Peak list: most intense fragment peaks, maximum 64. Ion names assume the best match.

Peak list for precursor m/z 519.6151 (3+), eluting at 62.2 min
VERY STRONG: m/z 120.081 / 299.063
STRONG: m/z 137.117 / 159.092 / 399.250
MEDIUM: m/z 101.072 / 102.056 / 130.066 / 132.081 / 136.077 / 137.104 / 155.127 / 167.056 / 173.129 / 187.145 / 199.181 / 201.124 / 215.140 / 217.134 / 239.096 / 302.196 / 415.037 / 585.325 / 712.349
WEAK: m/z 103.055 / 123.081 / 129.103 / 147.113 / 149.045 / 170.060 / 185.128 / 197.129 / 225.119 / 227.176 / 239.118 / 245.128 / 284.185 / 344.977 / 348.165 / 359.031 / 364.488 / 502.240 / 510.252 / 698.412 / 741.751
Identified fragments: 120.081 (immonium F); 399.250 (y(3)+); 159.092 (immonium W); 137.117 (y(1)-H2O+); 155.127 (y(1)+); 585.325 (y(4)+); 217.134 (PF-CO internal); 302.196 (y(2)+); 102.056 (immonium E); 712.349 (b(6)+); 284.185 (b(2)+); 698.412 (y(5)+); 245.128 (PF internal); 348.165 (b(6)-NH3++)
Likeliest peptide: FK(+8.01)EANNFLWPFK(+8.01)
Estimated confidence: 99%
Next best: nothing close
Formula: C65[13C]12H105N13[15N]4O17; Monoisotopic mass: 1555.8158 Da; Error: +4.9 ppm; Bonds covered: 7 of 11; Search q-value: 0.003; From protein: Large ribosomal subunit protein uL30 (RPL7, P18124); Position in protein: 201-212; Observed mass: 1555.823 Da; Residues the ladder does not order: F1-K2, E3-N6

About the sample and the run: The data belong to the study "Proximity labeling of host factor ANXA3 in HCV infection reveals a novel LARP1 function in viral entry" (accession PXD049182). Experimental condition: organism: Homo sapiens; hepatitis C virus; strain: Huh7.5; material: cell lysate streptavidin pull-down; extract: biotinylated proteins, streptavidin enrichment, in-gel trypsin digest. Peptides were produced with trypsin as the protease. Peptides were fragmented with HCD and the spectra were recorded on Q Exactive.